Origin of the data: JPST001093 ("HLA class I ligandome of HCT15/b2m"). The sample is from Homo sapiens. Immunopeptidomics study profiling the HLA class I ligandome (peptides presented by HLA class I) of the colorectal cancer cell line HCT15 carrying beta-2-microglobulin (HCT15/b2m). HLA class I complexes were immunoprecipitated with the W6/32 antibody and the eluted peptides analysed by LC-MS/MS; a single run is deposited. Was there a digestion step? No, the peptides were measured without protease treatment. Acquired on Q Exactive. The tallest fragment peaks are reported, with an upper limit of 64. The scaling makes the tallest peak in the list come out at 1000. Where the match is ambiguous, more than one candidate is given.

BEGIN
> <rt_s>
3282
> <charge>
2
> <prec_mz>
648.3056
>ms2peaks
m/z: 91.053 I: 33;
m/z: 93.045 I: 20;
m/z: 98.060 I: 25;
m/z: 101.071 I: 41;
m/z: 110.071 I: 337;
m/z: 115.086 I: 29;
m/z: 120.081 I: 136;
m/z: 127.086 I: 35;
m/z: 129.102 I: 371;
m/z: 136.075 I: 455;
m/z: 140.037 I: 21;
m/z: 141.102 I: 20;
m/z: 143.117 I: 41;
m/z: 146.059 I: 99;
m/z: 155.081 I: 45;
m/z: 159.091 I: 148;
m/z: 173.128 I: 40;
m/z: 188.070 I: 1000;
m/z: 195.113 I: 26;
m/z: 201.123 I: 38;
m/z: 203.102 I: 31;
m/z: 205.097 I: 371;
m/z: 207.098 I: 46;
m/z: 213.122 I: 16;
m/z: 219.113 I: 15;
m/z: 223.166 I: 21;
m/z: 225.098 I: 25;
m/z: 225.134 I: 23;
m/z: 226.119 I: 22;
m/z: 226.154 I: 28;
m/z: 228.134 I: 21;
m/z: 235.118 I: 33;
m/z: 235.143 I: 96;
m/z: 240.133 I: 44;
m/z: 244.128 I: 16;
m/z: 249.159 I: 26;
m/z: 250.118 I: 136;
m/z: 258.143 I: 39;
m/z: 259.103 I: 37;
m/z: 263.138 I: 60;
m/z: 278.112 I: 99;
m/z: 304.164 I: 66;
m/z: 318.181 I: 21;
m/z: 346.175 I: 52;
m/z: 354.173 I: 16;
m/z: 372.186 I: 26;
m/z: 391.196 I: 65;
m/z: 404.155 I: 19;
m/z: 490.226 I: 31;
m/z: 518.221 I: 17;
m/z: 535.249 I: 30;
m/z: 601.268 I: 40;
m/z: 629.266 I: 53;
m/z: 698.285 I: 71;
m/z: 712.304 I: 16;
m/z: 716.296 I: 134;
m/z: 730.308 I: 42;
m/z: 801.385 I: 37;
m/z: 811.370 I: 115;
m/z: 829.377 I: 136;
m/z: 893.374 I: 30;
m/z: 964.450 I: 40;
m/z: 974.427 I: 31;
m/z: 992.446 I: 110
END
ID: VYNDHSIYVW
Estimated confidence: very strong, 98%
Runners-up: none close
Modifications: none; Molecular formula: C62H82N14O17; Calculated mass: 1294.5982 Da; Precursor error: -1.2 ppm; Explained intensity: 49%; Backbone bonds with an ion: 6 of 9; Protein match: Mitogen-activated protein kinase-binding protein 1 (MAPKBP1, O60336); Residues: 362-371; Order taken from the database: V1-Y2, N3-H5
Annotation: [(110.071, "H immonium"), (136.075, "Y immonium"), (159.091, "W immonium"), (173.128, "internal SI-CO"), (201.123, "internal SI"), (205.097, "y1"), (225.098, "internal HS"), (235.143, "a2"), (250.118, "internal YN-CO"), (263.138, "b2"), (278.112, "internal YN"), (304.164, "y2"), (601.268, "a5"), (629.266, "b5"), (698.285, "b6-H2O"), (716.296, "b6"), (801.385, "a7"), (811.370, "b7-H2O"), (829.377, "b7"), (964.450, "a8"), (974.427, "b8-H2O"), (992.446, "b8")]